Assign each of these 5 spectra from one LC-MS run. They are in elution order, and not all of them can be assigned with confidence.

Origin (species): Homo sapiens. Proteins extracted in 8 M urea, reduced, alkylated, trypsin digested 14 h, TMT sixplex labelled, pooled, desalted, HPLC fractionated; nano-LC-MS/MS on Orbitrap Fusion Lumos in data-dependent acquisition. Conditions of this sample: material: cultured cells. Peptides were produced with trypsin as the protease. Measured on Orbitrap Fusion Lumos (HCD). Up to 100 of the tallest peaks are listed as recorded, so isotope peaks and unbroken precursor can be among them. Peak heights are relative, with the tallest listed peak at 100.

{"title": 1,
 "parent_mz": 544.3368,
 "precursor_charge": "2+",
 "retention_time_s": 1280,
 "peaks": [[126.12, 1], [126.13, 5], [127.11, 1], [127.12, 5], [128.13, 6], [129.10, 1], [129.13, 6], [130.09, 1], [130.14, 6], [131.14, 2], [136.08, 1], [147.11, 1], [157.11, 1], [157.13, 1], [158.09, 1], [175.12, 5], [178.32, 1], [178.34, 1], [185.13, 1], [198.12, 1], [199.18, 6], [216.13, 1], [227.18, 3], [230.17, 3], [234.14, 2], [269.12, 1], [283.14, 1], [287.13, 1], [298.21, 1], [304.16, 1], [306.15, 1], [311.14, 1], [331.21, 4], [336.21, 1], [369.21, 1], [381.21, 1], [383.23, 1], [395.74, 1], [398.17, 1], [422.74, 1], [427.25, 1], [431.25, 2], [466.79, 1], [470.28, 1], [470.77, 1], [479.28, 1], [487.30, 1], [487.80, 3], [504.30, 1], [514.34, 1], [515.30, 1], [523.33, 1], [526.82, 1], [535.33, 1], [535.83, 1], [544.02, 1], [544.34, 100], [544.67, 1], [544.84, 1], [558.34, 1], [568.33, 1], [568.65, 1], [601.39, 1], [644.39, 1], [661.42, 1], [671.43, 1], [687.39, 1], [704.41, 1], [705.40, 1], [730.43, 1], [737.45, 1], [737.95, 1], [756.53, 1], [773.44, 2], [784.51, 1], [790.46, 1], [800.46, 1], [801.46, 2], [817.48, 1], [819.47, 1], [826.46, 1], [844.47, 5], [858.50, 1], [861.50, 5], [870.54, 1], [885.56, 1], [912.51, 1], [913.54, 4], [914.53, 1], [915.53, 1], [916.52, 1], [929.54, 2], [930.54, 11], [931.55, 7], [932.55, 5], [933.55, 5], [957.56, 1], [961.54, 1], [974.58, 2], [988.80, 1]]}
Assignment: LLAEK[TMT6plex]ER
Probability: 0.99
Share of listed intensity explained: 73% | Backbone bonds with an ion: 6 of 6 | Species: Homo sapiens
Fragment matches: y1 at 175.12, y2 at 304.16, y3 at 661.42, y4 at 790.46, y4++ at 395.74, y5 at 861.50, y5++ at 431.25, y6 at 974.58, y6++ at 487.80, b2 at 227.18, b3 at 298.21, b4 at 427.25, b5 at 784.51, y1-H2O at 157.11, y1-NH3 at 158.09, y2-NH3 at 287.13, y3-NH3 at 644.39, y4-NH3 at 773.44, y5-NH3 at 844.47, y5-NH3++ at 422.74, y6-NH3 at 957.56, y6-NH3++ at 479.28, a2 at 199.18, prec-H2O++ at 535.33, prec-NH3++ at 535.83, prec++ at 544.34, int(LA-CO) at 157.13, int(LA) at 185.13, int(EK[TMT6plex]) at 487.30, int(AEK[TMT6plex]) at 558.34, int(LAEK[TMT6plex]) at 671.43, int(AEK[TMT6plex]E) at 687.39, cleaved tag at 230.17, tag reporter at 126.12, tag reporter at 126.13, tag reporter at 127.12, tag reporter at 128.13, tag reporter at 129.13, tag reporter at 130.14, tag reporter at 131.14, prec++ M+1 at 544.84

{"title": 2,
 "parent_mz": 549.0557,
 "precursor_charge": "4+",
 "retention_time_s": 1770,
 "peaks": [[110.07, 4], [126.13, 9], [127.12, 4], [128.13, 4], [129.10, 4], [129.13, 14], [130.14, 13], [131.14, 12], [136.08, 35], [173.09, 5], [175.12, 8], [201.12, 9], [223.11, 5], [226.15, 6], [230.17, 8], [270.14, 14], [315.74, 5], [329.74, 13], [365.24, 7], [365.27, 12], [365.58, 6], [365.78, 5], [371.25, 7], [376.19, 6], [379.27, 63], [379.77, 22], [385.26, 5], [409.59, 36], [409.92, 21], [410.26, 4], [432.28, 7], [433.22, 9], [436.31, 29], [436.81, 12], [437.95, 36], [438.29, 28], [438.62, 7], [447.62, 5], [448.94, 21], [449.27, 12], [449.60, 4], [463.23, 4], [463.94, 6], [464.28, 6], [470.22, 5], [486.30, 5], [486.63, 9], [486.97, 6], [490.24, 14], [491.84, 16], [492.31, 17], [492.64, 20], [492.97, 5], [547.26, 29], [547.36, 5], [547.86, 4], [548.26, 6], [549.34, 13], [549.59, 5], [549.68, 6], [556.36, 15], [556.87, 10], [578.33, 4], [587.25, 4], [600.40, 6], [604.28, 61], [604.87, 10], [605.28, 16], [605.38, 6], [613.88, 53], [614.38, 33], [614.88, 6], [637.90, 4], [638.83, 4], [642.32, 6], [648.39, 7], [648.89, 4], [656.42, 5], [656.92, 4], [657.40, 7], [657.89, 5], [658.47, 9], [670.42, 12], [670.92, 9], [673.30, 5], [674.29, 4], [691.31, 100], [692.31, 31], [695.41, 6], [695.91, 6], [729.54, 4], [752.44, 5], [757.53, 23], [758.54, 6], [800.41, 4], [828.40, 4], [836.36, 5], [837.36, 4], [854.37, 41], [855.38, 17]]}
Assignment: [TMT6plex]-KAVPK[TMT6plex]EDIYSGGGGGGSR
Probability: 0.95
Share of listed intensity explained: 55% | Backbone bonds with an ion: 11 of 17 | Species: Homo sapiens
Fragment matches: y1 at 175.12, y4 at 376.19, y5 at 433.22, y6 at 490.24, y7 at 547.26, y8 at 604.28, y9 at 691.31, y10 at 854.37, b5++ at 491.84, b6++ at 556.36, b6+++ at 371.25, b7++ at 613.88, b7+++ at 409.59, b8++ at 670.42, y8-NH3 at 587.25, y9-H2O at 673.30, y9-NH3 at 674.29, y10-H2O at 836.36, b6-H2O++ at 547.36, b7-H2O++ at 604.87, imm(Y) at 136.08, cleaved tag at 230.17, tag reporter at 126.13, tag reporter at 127.12, tag reporter at 128.13, tag reporter at 129.13, tag reporter at 130.14, tag reporter at 131.14, b7+++ M+1 at 409.92, b7+++ M+2 at 410.26, b6-H2O++ M+1 at 547.86, y7 M+1 at 548.26, b6++ M+1 at 556.87, y8 M+1 at 605.28, b7-H2O++ M+1 at 605.38, b7++ M+1 at 614.38, b7++ M+2 at 614.88, b8++ M+1 at 670.92, y9 M+1 at 692.31, y10 M+1 at 855.38

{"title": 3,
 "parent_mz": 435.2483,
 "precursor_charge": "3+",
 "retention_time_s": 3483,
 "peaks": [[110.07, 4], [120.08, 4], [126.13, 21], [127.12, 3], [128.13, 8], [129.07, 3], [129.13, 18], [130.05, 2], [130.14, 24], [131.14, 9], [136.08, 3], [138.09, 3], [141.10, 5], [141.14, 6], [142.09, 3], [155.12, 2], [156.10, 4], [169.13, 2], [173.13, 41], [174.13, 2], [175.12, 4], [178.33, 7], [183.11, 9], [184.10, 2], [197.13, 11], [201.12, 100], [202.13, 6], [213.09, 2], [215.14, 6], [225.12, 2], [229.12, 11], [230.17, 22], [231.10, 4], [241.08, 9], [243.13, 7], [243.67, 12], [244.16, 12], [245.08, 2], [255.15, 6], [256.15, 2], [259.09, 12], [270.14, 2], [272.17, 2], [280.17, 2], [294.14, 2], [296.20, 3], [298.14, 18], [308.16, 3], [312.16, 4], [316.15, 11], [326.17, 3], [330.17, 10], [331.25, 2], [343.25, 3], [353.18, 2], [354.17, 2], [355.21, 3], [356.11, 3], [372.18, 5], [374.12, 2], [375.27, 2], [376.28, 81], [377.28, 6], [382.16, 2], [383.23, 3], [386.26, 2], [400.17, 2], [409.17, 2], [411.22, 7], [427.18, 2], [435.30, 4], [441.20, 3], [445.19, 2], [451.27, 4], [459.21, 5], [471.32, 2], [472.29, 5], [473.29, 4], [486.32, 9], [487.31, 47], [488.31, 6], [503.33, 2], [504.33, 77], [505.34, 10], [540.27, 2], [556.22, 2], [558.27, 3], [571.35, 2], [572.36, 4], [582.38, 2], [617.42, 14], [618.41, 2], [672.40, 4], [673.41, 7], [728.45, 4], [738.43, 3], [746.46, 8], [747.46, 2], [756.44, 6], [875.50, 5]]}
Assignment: DLSLEEIQK[TMT6plex]
Probability: 0.99
Share of listed intensity explained: 71% | Backbone bonds with an ion: 7 of 8
Fragment matches: y1 at 376.28, y2 at 504.33, y3 at 617.42, y4 at 746.46, y5 at 875.50, b2 at 229.12, b3 at 316.15, b5 at 558.27, y2-H2O at 486.32, y2-NH3 at 487.31, y2-NH3++ at 244.16, y4-H2O at 728.45, b3-H2O at 298.14, b4-H2O at 411.22, b5-H2O at 540.27, a2 at 201.12, int(LE-CO) at 215.14, int(LE-H2O) at 225.12, int(EE-CO) at 231.10, int(EE-H2O) at 241.08, int(LE) at 243.13, int(EE) at 259.09, int(SLE-H2O) at 312.16, int(SLE) at 330.17, int(LEE-H2O) at 354.17, int(LEE) at 372.18, int(SLEE) at 459.21, cleaved tag at 230.17, tag reporter at 126.13, tag reporter at 127.12, tag reporter at 128.13, tag reporter at 129.13, tag reporter at 130.14, tag reporter at 131.14, a2 M+1 at 202.13, y1 M+1 at 377.28, y2-NH3 M+1 at 488.31, y2 M+1 at 505.34, y4 M+1 at 747.46

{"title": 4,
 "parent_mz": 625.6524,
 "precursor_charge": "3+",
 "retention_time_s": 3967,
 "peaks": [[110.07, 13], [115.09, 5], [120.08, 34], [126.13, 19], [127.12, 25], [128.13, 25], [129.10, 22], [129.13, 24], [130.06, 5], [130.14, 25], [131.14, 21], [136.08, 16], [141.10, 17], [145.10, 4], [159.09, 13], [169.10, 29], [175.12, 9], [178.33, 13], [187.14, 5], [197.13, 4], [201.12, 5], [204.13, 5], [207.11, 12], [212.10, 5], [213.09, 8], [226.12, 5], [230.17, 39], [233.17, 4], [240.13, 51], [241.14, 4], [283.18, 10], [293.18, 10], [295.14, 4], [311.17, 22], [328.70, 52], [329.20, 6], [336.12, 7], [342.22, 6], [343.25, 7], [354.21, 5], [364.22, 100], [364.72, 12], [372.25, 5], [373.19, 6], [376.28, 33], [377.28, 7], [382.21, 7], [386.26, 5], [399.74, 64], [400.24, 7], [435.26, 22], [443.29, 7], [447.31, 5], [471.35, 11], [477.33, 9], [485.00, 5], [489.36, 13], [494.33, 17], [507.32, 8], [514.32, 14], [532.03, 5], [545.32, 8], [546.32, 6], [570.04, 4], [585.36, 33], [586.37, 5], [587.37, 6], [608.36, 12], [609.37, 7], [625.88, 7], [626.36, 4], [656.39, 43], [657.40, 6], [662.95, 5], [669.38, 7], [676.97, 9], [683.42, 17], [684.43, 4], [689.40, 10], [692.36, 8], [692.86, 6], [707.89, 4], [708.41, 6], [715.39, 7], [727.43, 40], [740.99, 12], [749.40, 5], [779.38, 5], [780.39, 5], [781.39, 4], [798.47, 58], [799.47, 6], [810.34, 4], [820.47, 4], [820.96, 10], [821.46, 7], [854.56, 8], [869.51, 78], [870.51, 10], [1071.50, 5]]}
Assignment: [TMT6plex]-SIDM[Oxidation]SWDSVTMK[TMT6plex] selected as M+1
Probability: 0.70
Alternatives: something unlisted 0.30
Fragment matches: y1 at 376.28, y2 at 507.32, y3 at 608.36, b3 at 545.32, b5 at 779.38, imm(W) at 159.09, cleaved tag at 230.17, tag reporter at 126.13, tag reporter at 127.12, tag reporter at 128.13, tag reporter at 129.13, tag reporter at 130.14, tag reporter at 131.14, y1 M+1 at 377.28, b3 M+1 at 546.32, y3 M+1 at 609.37, b5 M+1 at 780.39, b5 M+2 at 781.39

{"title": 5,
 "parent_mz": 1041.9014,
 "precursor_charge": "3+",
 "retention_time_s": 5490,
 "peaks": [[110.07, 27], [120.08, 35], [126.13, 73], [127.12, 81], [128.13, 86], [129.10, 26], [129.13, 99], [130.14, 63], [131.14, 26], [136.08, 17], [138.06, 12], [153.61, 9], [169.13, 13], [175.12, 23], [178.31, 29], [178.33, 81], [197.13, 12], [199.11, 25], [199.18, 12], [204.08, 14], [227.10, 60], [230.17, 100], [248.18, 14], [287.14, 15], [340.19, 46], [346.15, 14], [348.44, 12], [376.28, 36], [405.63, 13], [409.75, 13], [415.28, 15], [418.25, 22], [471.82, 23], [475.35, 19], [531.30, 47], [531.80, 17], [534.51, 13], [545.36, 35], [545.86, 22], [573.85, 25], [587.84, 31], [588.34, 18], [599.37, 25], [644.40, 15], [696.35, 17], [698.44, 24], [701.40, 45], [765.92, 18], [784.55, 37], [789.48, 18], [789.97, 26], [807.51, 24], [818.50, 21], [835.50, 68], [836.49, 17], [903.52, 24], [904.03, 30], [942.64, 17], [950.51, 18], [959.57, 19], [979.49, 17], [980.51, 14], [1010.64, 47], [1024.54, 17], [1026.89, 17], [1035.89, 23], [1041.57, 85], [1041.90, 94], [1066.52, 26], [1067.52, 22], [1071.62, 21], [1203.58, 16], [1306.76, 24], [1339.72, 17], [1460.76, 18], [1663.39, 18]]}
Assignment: [TMT6plex]-EK[TMT6plex]LIFPYVELDLHSYDLGIENR selected as M+2
Probability: 0.90
Share of listed intensity explained: 41% | Backbone bonds with an ion: 10 of 21 | Species: Homo sapiens
Fragment matches: y1 at 175.12, y6 at 701.40, y8 at 979.49, y9 at 1066.52, y10 at 1203.58, b3++ at 415.28, b4 at 942.64, b4++ at 471.82, b5++ at 545.36, b9++ at 789.48, b11++ at 903.52, imm(H) at 110.07, imm(F) at 120.08, imm(Y) at 136.08, cleaved tag at 230.17, tag reporter at 126.13, tag reporter at 127.12, tag reporter at 128.13, tag reporter at 129.13, tag reporter at 130.14, tag reporter at 131.14, b5++ M+1 at 545.86, b9++ M+1 at 789.97, y9 M+1 at 1067.52